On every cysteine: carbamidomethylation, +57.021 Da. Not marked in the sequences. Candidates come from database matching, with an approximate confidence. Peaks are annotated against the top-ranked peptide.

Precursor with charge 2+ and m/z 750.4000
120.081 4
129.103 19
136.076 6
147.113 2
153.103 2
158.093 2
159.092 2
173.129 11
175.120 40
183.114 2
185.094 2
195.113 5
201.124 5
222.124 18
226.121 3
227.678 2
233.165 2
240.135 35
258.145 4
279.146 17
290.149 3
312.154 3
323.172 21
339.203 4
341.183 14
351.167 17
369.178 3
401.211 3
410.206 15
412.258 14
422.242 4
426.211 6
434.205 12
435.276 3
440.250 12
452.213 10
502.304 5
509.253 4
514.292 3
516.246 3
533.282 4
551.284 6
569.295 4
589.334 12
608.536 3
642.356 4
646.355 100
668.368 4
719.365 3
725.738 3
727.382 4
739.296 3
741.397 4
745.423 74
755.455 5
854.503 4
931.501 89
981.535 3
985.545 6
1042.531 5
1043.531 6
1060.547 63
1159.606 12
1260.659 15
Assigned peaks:
  175.120 y1+
  290.149 y2+
  502.304 y4+
  589.334 y5+
  646.355 y6+
  745.423 y7+
  931.501 y8+
  1060.547 y9+
  1159.606 y10+
  1260.659 y11+
  240.135 b2+
  341.183 b3+
  440.250 b4+
  569.295 b5+
  158.093 y1-NH3+
  1042.531 y9-H2O+
  222.124 b2-H2O+
  323.172 b3-H2O+
  422.242 b4-H2O+
  551.284 b5-H2O+
  412.258 a4+
  741.397 prec-H2O++
  173.129 internal TV-CO
  183.114 internal TV-H2O
  201.124 internal TV
  258.145 internal GSL
  516.246 internal TVEW
  159.092 imm. W
  1043.531 y9-H2O+ isotope
Best hit: [Gln->pyro-Glu]-QKTVEWVGSLVDR [99%]
Share of listed intensity explained: 75%; Measured neutral mass: 1498.785 Da

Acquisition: The sample originates from Homo sapiens. Protease used: trypsin. Peptide fragmentation: HCD.